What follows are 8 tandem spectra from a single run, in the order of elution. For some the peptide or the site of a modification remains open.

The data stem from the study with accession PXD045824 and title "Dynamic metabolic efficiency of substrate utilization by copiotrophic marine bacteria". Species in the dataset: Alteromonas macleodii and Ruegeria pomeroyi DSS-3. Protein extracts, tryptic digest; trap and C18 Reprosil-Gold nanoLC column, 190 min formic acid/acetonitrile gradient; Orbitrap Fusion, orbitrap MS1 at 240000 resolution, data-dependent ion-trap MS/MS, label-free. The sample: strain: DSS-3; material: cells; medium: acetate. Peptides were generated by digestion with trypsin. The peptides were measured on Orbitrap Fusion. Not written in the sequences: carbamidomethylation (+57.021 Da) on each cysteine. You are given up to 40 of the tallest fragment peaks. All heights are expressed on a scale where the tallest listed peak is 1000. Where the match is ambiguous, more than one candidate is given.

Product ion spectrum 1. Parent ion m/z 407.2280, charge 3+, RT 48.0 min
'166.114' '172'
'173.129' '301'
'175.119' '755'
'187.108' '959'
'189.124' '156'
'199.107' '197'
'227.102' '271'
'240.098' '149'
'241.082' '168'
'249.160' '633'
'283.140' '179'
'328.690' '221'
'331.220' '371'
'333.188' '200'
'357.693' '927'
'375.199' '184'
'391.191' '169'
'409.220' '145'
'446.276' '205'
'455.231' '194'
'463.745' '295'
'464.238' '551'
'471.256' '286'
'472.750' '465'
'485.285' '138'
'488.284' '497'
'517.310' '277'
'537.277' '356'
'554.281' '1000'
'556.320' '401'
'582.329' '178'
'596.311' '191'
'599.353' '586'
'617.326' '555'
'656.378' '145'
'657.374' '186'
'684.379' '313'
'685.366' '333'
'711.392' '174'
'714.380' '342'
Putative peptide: GTVHLGHALSAR isolated at M+1 (80%); or anything else (20%)
Matched peaks: y1 = 175.119 | y5 = 517.310 | y4 = 446.276 | y3 = 333.188 | y7 = 711.392

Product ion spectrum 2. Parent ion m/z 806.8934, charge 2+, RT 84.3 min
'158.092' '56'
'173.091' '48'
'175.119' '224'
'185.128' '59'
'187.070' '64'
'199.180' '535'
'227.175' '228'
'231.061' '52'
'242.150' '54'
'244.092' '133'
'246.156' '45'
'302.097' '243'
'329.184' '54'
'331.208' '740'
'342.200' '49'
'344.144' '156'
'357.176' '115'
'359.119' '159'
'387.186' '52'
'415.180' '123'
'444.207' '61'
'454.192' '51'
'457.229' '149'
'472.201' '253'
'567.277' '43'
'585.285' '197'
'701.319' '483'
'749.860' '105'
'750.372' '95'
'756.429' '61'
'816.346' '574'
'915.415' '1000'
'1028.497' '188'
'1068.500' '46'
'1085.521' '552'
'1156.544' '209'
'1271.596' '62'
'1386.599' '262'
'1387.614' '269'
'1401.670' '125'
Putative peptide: LLDDAGIVDTN[-17.0265]GDGVR (70%); or anything else (30%)
Matched peaks: y9 = 915.415 | y3 = 331.208 | y8 = 816.346 | y11 = 1085.521 | a2 = 199.180 | y7 = 701.319 | y14 13C = 1387.614 | y14 = 1386.599 | internal DDA = 302.097 | b2 = 227.175 | y1 = 175.119 | y12 = 1156.544 | b6 = 585.285 | y10 = 1028.497 | internal DDAG = 359.119 | internal LDD = 344.144 | b4 = 457.229 | internal DAG = 244.092 | internal LDDA = 415.180 | internal DAGI = 357.176 | internal DA = 187.070 | y13 = 1271.596 | y1-17 = 158.092 | internal AGI = 242.150 | internal DD = 231.061 | b3 = 342.200 | y11-17 = 1068.500 | b6-18 = 567.277

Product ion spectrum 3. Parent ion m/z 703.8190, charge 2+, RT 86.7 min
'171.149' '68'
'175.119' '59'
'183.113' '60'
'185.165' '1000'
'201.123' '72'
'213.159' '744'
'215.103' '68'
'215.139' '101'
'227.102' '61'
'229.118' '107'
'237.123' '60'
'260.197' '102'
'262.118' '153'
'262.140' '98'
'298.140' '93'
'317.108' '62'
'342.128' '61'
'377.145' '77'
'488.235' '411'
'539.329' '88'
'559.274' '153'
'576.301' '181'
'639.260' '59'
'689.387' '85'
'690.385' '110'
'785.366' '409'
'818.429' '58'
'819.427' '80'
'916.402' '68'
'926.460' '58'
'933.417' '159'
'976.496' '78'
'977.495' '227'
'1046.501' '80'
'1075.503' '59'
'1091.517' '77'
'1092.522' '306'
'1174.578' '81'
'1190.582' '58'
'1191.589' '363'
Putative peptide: LDFNMPEAPEDK isolated at M+1 (99%)
Matched peaks: y4 = 488.235 | y7 = 785.366 | y5 = 559.274 | b2 = 229.118 | y2 = 262.140 | internal PEA = 298.140 | internal DFN = 377.145 | a2 = 201.123 | y8 = 916.402 | internal PED = 342.128 | internal PEAPED = 639.260

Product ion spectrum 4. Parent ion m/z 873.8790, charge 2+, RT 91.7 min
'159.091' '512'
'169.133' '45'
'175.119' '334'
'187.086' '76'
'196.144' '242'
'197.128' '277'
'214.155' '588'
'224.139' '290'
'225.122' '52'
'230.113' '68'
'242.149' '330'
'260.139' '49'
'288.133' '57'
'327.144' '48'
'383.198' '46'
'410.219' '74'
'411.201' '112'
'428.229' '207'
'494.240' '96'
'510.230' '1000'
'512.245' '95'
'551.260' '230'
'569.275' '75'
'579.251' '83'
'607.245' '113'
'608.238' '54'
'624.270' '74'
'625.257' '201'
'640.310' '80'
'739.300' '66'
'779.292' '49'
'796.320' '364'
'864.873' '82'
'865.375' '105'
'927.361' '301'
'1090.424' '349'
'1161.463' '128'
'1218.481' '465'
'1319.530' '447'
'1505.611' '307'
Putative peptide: QLWTGAYMGNN[+0.9840]GYDR (95%)
Error: -1.9 ppm
Matched peaks: y4 = 510.230 | a2 = 214.155 | W immonium = 159.091 | y11 = 1218.481 | y12 = 1319.530 | y7 = 796.320 | y9 = 1090.424 | y1 = 175.119 | b2 = 242.149 | y13 = 1505.611 | y8 = 927.361 | b2-18 = 224.139 | b3 = 428.229 | y5 = 625.257 | y10 = 1161.463 | y5-18 = 607.245 | b3-17 = 411.201 | precursor-18^2+ 13C = 865.375 | b4-17 = 512.245 | precursor-18^2+ = 864.873 | b6-17 = 640.310 | b5-17 = 569.275 | b3-18 = 410.219 | internal TGA = 230.113 | y6 = 739.300 | internal WT = 288.133 | b2-17 = 225.122 | y7-17 = 779.292 | internal WT-28 = 260.139

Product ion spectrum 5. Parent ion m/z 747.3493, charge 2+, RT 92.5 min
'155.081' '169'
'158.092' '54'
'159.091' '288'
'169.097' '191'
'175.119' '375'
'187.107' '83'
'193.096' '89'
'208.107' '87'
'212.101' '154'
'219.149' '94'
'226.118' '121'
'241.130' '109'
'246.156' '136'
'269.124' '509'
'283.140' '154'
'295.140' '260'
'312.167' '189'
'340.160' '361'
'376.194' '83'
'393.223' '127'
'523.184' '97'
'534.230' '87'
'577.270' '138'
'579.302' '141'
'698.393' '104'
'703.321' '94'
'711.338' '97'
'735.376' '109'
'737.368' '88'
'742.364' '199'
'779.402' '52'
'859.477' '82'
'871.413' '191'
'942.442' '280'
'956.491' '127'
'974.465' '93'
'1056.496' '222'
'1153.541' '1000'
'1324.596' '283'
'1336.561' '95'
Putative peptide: APGNPNAEYWFAR isolated at M+1 (99%)
Matched peaks: y9 = 1153.541 | internal PGN = 269.124 | y1 = 175.119 | b4 = 340.160 | W immonium = 159.091 | y11 = 1324.596 | y7 = 942.442 | y8 = 1056.496 | y5 = 742.364 | b2 = 169.097 | y6 = 871.413 | a4 = 312.167 | internal PG = 155.081 | internal PNA = 283.140 | internal NP = 212.101 | y4 = 579.302 | y9^2+ = 577.270 | y2 = 246.156 | y3 = 393.223 | b3 = 226.118 | y12^2+ = 711.338 | b6-17 = 534.230 | b3-18 = 208.107 | y3-17 = 376.194 | y1-17 = 158.092

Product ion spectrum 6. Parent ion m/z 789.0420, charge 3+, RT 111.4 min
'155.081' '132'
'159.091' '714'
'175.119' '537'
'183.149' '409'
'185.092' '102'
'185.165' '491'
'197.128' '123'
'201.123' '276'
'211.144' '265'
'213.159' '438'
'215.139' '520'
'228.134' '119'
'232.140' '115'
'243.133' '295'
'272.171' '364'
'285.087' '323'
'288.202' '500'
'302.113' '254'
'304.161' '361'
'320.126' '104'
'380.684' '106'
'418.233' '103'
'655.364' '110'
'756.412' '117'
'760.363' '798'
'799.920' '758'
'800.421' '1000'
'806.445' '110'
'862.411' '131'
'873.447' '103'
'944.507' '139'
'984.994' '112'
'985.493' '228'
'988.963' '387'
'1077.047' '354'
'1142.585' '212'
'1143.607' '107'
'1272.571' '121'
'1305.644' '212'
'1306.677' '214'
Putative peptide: WDFGDGSPPVYGETVTHVFPR isolated at M+2 (90%)
Matched peaks: y14^2+ 13C = 800.421 | y14^2+ = 799.920 | W immonium = 159.091 | y1 = 175.119 | y2 = 272.171 | b2 = 302.113 | y10 = 1142.585 | y11 = 1305.644 | y6 = 756.412 | y5 = 655.364 | internal DFG = 320.126

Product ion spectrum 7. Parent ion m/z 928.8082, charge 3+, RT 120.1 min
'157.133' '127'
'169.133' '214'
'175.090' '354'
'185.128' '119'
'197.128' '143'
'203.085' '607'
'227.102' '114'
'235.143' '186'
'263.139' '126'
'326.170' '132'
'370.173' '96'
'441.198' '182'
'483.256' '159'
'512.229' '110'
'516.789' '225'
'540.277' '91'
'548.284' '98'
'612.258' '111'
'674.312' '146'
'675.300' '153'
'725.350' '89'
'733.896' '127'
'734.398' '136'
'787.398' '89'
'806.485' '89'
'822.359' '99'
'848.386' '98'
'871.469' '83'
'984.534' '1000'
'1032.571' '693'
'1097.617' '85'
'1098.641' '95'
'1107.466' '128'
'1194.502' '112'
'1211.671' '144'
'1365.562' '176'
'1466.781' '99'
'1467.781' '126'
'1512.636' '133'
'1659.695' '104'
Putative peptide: VYESIVKGEDNFEAGIPESFNVLVK isolated at M+1 (55%); or anything else (45%)
Matched peaks: y9 = 1032.571 | y9^2+ = 516.789 | a2 = 235.143 | b2 = 263.139 | y7 = 806.485

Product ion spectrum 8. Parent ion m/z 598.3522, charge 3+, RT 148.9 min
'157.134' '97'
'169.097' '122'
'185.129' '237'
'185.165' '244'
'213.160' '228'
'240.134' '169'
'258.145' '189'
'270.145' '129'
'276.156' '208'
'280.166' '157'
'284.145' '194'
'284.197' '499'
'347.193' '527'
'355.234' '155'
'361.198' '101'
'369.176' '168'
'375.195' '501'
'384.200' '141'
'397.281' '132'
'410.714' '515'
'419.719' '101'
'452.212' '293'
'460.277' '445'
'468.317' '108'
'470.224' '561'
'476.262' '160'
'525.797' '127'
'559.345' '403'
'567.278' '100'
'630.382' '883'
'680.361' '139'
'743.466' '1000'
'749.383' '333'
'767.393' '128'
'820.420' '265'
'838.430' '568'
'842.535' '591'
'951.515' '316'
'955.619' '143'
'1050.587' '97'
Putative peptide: PAAETPLSALVLAVLAEK (99%)
Error: +0.1 ppm
Matched peaks: y7 = 743.466 | y6 = 630.382 | y8 = 842.535 | b9 = 838.430 | b5 = 470.224 | y3 = 347.193 | internal ALV = 284.197 | y4 = 460.277 | y5 = 559.345 | b8-18 = 749.383 | b10 = 951.515 | b5-18 = 452.212 | b9-18 = 820.420 | internal LV-28 = 185.165 | internal AL = 185.129 | internal LV = 213.160 | y2 = 276.156 | y2-18 = 258.145 | b3 = 240.134 | b4 = 369.176 | internal AVLA = 355.234 | y9 = 955.619 | b7 = 680.361 | internal ALVL = 397.281 | b8 = 767.393 | b2 = 169.097 | b6 = 567.278 | internal AL-28 = 157.134 | b11 = 1050.587